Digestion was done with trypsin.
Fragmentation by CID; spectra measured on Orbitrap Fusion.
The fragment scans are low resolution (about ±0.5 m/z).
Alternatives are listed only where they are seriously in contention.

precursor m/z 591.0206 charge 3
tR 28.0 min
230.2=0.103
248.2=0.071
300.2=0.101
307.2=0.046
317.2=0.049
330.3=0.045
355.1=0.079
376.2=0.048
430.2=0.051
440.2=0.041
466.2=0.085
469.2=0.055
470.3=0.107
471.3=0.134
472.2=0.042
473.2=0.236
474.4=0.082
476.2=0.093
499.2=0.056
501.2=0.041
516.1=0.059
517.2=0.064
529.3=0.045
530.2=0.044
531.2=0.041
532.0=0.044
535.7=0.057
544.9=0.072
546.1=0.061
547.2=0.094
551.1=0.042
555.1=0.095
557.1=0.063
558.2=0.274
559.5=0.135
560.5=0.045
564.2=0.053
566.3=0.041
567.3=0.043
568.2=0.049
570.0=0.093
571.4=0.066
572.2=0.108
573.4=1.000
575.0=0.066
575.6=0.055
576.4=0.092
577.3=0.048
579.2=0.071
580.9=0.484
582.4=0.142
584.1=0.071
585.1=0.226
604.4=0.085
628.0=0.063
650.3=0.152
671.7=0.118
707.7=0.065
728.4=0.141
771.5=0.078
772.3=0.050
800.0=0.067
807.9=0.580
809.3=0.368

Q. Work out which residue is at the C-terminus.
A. Lysine, i.e. K.

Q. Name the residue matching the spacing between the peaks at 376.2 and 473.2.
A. Taking the difference yields 97.0, in agreement with proline (P), residue mass 97.1.

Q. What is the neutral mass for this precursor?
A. 1770.040 Da, calculated as (m/z − 1.00728) × 3.

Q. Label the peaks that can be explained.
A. 376.2 y1 +K(tmt) | 473.2 y2 +P | 628.0 y9++ | 671.7 y10++ +S | 728.4 y11++ +L | 317.2 b1 +(tmt)-S | 430.2 b2 +L | 517.2 b3 +S | 604.4 b4 +S | 572.2 b9++ | 650.3 b10++ +R | 466.2 b11+++ +P | 474.4 y2 M+1

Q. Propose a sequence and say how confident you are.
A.
1. (tmt)-SLSSPPSSK(ac)RPK(tmt) [very strong]

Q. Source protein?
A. Nuclear factor 1 B-type (NFIB, O00712), residues 262 to 273.